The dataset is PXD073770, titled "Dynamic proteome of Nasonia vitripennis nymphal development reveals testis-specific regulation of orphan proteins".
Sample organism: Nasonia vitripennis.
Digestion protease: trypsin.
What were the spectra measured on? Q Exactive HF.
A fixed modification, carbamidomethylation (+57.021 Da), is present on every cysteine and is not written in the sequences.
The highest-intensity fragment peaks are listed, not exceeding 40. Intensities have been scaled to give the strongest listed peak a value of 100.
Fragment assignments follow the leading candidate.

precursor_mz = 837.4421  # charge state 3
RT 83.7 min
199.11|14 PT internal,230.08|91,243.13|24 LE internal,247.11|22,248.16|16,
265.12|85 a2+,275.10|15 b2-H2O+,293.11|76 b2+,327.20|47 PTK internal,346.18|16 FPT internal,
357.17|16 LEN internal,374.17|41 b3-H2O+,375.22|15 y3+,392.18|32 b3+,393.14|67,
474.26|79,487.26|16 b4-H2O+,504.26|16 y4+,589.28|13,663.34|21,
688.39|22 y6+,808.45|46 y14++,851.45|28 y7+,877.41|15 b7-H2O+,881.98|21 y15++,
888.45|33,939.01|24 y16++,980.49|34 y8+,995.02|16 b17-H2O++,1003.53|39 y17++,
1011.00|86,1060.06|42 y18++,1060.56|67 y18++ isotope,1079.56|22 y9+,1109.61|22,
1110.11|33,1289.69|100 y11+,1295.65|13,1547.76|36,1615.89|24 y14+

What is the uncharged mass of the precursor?
2509.304 Da; that is (m/z − 1.00728) times 3.

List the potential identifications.
1. EYVLENFPTKPLVEYALEVEK, 99%
Likely co-fragmented peptide: DNYVPEVSALEHDIIEVDPETK (3+, m/z 838.08): 230.08 [b2+], 248.16 [y2+], 393.14 [b3+], 474.26 [y4+], 589.28 [y5+], 1295.65 [y11+]